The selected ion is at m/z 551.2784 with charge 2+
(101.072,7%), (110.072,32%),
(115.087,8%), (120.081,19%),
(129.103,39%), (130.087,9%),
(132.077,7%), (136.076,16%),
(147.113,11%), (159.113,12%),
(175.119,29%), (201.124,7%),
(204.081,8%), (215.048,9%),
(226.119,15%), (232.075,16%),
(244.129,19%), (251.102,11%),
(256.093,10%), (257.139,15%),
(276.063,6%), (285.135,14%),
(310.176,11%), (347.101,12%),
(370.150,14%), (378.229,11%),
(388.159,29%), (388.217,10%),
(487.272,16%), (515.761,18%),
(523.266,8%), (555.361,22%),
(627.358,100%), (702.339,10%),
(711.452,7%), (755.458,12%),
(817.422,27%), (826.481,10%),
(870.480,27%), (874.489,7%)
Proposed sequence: AC[Carbamidomethyl]DKPQQVR (0.99)
Elemental formula: C44H76N16O15S; Calculated monoisotopic mass: 1100.5397 Da; Share of listed intensity explained: 38%; Precursor neutral mass: 1100.542 Da; Stretches of unproven order: P5-V8
Assignments:
- 101.072: imm(Q)
- 175.119: y1
- 204.081: a2
- 232.075: b2
- 257.139: y4-NH3(2+)
- 347.101: b3
- 378.229: y6(2+)
- 515.761: y8(2+)
- 627.358: y5
- 755.458: y6
- 870.480: y7

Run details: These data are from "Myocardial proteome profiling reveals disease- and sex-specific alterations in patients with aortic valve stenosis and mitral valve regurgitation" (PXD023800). The sample under study is from Homo sapiens. Sample conditions: run type: pooled QC; method: Q Exactive HF-X, label-free data-dependent acquisition, unfractionated. Digested with trypsin. For these spectra the fragmentation method was HCD.